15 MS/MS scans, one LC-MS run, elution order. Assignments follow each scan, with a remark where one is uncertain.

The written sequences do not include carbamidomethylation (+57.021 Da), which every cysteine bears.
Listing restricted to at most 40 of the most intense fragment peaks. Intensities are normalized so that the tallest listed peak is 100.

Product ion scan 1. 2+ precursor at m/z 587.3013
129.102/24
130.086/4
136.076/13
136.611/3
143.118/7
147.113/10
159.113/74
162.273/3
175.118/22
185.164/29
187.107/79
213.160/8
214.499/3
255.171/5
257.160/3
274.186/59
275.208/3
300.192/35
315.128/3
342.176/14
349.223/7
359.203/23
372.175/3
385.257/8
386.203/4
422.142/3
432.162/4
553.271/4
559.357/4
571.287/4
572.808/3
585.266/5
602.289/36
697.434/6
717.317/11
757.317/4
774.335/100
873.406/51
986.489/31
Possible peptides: {"SVLVGDNEPSR selected as M+1": "99%"}
PTMs: none; Chemical formula: C48H81N15O19; Species: Cupriavidus metallidurans
Interpreted peaks: {"y1": 175.118, "y3": 359.203, "y5": 602.289, "y6": 717.317, "y7": 774.335, "y8": 873.406, "y9": 986.489, "b2": 187.107, "b3": 300.192, "y3-NH3": 342.176, "y5-NH3": 585.266, "y7-NH3": 757.317, "a2": 159.113, "internal-VL-CO": 185.164, "internal-VL": 213.160}

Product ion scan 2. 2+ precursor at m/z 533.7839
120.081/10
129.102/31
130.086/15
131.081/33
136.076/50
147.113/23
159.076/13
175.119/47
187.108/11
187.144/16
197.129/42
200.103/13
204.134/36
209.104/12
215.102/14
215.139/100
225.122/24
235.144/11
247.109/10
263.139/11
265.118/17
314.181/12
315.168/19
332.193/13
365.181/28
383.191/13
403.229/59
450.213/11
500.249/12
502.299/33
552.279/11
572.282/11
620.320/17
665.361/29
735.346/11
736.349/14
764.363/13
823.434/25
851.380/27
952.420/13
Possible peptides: {"ELGTYVAQGK selected as M+1": "99%"}
PTMs: none; Chemical formula: C47H76N12O16; Species: Cupriavidus metallidurans
Interpreted peaks: {"y1": 147.113, "y2": 204.134, "y3": 332.193, "y4": 403.229, "y5": 502.299, "y6": 665.361, "y8": 823.434, "y1-H2O": 129.102, "y1-NH3": 130.086, "y2-NH3": 187.108, "y3-H2O": 314.181, "y3-NH3": 315.168, "b2-H2O": 225.122, "b4-H2O": 383.191, "a2": 215.139, "internal-GT-CO": 131.081, "internal-GT": 159.076, "internal-AQ": 200.103, "internal-YV-CO": 235.144, "internal-TY-H2O": 247.109, "internal-YV": 263.139, "internal-TY": 265.118, "Y immonium": 136.076}

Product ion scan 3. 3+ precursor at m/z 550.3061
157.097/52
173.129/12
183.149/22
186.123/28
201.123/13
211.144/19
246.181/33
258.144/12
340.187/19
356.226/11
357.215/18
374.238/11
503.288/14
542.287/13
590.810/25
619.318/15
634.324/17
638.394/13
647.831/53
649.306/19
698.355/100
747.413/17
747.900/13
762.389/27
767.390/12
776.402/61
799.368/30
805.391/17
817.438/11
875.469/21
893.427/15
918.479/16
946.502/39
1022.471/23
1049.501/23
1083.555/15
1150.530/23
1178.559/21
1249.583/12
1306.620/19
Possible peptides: {"LGKPIELVSADHQNK": "55%"}
Interpreted peaks: {"y7": 799.368, "b6": 638.394}

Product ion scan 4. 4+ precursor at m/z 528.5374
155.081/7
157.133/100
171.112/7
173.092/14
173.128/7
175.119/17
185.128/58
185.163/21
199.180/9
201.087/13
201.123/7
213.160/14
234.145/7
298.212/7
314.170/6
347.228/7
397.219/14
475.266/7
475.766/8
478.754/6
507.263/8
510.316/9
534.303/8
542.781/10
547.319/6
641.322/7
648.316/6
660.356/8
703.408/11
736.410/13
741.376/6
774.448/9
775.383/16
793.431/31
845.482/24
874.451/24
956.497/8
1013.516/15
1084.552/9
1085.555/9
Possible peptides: not identified

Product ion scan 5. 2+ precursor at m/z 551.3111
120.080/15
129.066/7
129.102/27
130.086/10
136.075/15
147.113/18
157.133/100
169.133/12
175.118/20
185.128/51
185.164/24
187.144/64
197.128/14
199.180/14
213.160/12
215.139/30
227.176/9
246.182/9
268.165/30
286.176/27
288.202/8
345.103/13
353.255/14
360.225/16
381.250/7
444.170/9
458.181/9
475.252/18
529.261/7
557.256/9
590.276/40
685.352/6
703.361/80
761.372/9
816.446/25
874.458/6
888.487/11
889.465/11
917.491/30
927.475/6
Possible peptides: {"ALTILN(deam)DNVK": "99%"}
PTMs: deamidation on N6; Chemical formula: C48H84N12O17; Species: Cupriavidus metallidurans
Interpreted peaks: {"y1": 147.113, "y2": 246.182, "y3": 360.225, "y4": 475.252, "y5": 590.276, "y6": 703.361, "y7": 816.446, "y8": 917.491, "b2": 185.128, "b3": 286.176, "y1-H2O": 129.102, "y1-NH3": 130.086, "y6-H2O": 685.352, "b3-H2O": 268.165, "b4-H2O": 381.250, "a2": 157.133, "internal-LT-CO": 187.144, "internal-LT-H2O": 197.128, "internal-IL-CO": 199.180, "internal-LT": 215.139, "internal-IL": 227.176, "internal-N(deam)DN": 345.103, "internal-N(deam)DNV": 444.170}

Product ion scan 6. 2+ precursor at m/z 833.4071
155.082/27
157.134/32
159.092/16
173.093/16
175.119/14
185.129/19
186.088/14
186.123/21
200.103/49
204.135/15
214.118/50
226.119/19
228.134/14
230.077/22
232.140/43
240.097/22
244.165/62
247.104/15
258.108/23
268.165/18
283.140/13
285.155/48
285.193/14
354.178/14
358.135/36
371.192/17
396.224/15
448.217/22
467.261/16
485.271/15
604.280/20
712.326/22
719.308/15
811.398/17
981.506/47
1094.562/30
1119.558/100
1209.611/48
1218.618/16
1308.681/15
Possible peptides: {"NN(deam)QVDLGLVYTTDGR": "55%", "N(deam)NQVDLGLVYTTDGR": "40%"}
The doubt is over which residue is modified.
Species: Cupriavidus metallidurans
Interpreted peaks (best match): {"y1": 175.119, "y2": 232.140, "y4": 448.217, "y6": 712.326, "y7": 811.398, "y9": 981.506, "y11": 1209.611, "y12": 1308.681, "b2": 230.077, "b3": 358.135}

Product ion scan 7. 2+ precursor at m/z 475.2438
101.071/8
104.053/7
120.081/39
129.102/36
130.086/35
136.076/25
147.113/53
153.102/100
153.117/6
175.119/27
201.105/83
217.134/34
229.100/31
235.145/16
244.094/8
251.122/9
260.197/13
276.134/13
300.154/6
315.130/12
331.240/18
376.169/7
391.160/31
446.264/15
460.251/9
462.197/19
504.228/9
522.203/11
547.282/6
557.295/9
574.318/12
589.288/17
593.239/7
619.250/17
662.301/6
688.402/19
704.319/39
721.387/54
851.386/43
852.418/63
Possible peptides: {"PMFQDALK": "99%"}
PTMs: none; Chemical formula: C43H68N10O12S; Species: Cupriavidus metallidurans
Interpreted peaks: {"y1": 147.113, "y2": 260.197, "y4": 446.264, "y5": 574.318, "y6": 721.387, "y7": 852.418, "b2": 229.100, "b3": 376.169, "b4": 504.228, "b5": 619.250, "y1-H2O": 129.102, "y1-NH3": 130.086, "y5-NH3": 557.295, "a2": 201.105, "internal-QD": 244.094, "internal-FQ": 276.134, "internal-DAL": 300.154, "internal-QDA": 315.130, "internal-FQD": 391.160, "internal-FQDA": 462.197, "internal-MFQD": 522.203, "Q immonium": 101.071, "M immonium": 104.053, "F immonium": 120.081}

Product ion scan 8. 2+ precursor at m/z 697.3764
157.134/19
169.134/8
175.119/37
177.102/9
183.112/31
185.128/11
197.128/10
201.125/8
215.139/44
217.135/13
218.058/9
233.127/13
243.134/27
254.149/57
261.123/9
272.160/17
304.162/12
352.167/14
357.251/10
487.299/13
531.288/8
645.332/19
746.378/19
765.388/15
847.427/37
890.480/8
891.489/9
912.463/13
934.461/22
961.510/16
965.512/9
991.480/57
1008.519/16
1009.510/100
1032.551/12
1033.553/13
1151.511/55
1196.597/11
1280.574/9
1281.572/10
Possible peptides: {"LSAIPFYN(deam)AQLR": "95%"}
PTMs: deamidation on N8; Chemical formula: C65H100N16O18; Species: Cupriavidus metallidurans
Interpreted peaks: {"y1": 175.119, "y4": 487.299, "y6": 765.388, "y7": 912.463, "y8": 1009.510, "b2": 201.125, "b3": 272.160, "b2-H2O": 183.112, "b3-H2O": 254.149}

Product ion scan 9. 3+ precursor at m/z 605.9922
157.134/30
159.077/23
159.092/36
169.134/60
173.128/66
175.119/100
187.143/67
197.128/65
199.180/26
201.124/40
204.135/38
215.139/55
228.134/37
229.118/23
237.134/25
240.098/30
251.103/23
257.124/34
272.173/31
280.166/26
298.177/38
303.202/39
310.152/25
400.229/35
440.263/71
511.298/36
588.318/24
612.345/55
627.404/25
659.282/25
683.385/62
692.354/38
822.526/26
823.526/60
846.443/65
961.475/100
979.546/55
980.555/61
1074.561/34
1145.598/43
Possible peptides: not identified

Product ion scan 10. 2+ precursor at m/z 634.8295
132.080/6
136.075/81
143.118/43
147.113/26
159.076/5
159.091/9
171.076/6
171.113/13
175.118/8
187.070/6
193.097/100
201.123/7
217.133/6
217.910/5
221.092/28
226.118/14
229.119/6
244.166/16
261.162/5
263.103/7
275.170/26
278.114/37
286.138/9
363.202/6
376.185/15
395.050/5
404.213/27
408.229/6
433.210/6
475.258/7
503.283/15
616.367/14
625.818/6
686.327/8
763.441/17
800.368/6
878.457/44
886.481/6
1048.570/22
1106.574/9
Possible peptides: {"GYGIDFLVEGAK": "99%"}
PTMs: none; Chemical formula: C59H89N13O18; Species: Cupriavidus metallidurans
Interpreted peaks: {"y1": 147.113, "y3": 275.170, "y4": 404.213, "y5": 503.283, "y6": 616.367, "y7": 763.441, "y8": 878.457, "y10": 1048.570, "b2": 221.092, "b3": 278.114, "y2-NH3": 201.123, "a2": 193.097, "precursor-H2O^2+": 625.818, "internal-GI-CO": 143.118, "internal-EG-CO": 159.076, "internal-GI": 171.113, "internal-EG": 187.070, "internal-ID": 229.119, "internal-FL": 261.162, "internal-DF": 263.103, "internal-GID": 286.138, "internal-IDF": 376.185, "internal-GIDF": 433.210, "internal-DFLV": 475.258, "Y immonium": 136.075}

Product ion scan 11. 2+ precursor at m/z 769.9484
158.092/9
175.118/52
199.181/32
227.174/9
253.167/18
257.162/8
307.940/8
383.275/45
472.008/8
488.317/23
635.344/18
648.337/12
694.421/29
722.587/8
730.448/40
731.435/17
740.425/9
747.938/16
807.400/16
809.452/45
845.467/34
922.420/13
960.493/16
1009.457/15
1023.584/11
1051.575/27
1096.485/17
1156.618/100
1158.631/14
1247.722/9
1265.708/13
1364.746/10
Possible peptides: {"LLRPVDDLELTVR": "99%"}
PTMs: none; Chemical formula: C68H119N19O21; Species: Cupriavidus metallidurans
Interpreted peaks: {"y1": 175.118, "y4": 488.317, "y6": 730.448, "y7": 845.467, "y8": 960.493, "y10": 1156.618, "b2": 227.174, "b3": 383.275, "b6": 694.421, "b7": 809.452, "b9": 1051.575, "b11": 1265.708, "y1-NH3": 158.092, "y2-NH3": 257.162, "a2": 199.181, "a9": 1023.584}

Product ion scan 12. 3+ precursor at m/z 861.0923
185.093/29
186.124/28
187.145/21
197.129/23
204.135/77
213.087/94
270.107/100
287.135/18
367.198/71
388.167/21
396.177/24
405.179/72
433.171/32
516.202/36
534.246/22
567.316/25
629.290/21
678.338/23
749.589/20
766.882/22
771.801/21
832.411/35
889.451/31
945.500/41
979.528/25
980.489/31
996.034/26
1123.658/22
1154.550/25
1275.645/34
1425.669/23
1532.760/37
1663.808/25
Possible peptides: {"SAPDGYTLLMGTVGTHGIN(deam)QSLYGK": "60%", "SAPDGYTLLMGTVGTHGINQ(deam)SLYGK": "10%"}
The doubt is over which residue is modified.
Interpreted peaks (best match): {"y2": 204.135, "y3": 367.198, "y5": 567.316, "y9": 980.489, "y12": 1275.645, "y15": 1532.760, "y15^2+": 766.882, "y16": 1663.808, "y16^2+": 832.411, "y18^2+": 945.500, "y19^2+": 996.034, "y2-H2O": 186.124, "y6-NH3": 678.338, "y22-H2O^2+": 1154.550, "internal-PD-CO": 185.093, "internal-PD": 213.087, "internal-PDG": 270.107, "internal-PDGY": 433.171}

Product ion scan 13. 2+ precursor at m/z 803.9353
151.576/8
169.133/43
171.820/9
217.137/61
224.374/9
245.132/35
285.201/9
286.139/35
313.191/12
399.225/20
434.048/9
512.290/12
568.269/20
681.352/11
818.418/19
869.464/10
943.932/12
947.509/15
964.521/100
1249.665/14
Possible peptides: {"LMLDGLPNLQDLHK": "85%"}
PTMs: none; Chemical formula: C71H119N19O21S; Species: Cupriavidus metallidurans
Interpreted peaks: {"y4": 512.290, "y8": 964.521, "y11": 1249.665, "b2": 245.132, "y8-NH3": 947.509, "a2": 217.137, "internal-LDG": 286.139, "internal-LDGL": 399.225, "internal-PNLQD": 568.269, "internal-PNLQDL": 681.352}

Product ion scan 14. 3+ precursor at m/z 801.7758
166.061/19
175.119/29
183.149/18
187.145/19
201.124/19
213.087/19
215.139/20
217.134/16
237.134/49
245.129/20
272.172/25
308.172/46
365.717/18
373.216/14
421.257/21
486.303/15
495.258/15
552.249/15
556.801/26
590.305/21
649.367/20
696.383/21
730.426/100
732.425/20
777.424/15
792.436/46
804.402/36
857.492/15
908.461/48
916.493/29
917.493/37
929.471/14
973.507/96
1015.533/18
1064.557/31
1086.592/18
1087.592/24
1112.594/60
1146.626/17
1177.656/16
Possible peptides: {"RFSNAVEIFILPPSLTALEER selected as M+1": "90%"}
PTMs: none; Chemical formula: C110H176N28O32; Species: Cupriavidus metallidurans
Interpreted peaks: {"y1": 175.119, "y9": 1015.533, "y10": 1112.594, "y10^2+": 556.801, "b7": 804.402, "b8": 917.493, "b9": 1064.557, "b10": 1177.656, "b14-H2O^2+": 777.424}

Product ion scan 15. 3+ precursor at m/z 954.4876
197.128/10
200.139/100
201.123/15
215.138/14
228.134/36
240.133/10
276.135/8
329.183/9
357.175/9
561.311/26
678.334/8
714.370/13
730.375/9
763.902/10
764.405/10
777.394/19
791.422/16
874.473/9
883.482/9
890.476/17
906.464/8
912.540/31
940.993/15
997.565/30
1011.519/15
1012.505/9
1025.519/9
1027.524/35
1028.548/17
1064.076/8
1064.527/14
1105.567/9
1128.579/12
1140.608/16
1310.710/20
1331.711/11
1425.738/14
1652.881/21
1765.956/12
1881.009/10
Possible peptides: {"NITDYGAFVDLGGIDGLLHITDLAW(ox)R": "70%"}
Interpreted peaks: {"y4": 561.311, "y6": 777.394, "y7": 890.476, "y8": 1027.524, "y9": 1140.608, "y11": 1310.710, "y12": 1425.738, "y15": 1652.881, "y16": 1765.956, "y16^2+": 883.482, "y17": 1881.009, "y17^2+": 940.993, "y19^2+": 1064.076, "b2": 228.134, "b3": 329.183, "y16-H2O^2+": 874.473, "a2": 200.139, "internal-IT-H2O": 197.128, "internal-IT": 215.138, "internal-GAF": 276.135}

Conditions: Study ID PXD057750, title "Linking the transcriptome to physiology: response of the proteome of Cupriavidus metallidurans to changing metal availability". In terms of species, the sample is from Cupriavidus metallidurans CH34. Recorded for this sample: medium: Tris-buffered mineral salt medium with sodium gluconate. The enzyme used for digestion was trypsin. The peptide ions were fragmented by HCD; the mass spectrometer was Orbitrap Exploris 480.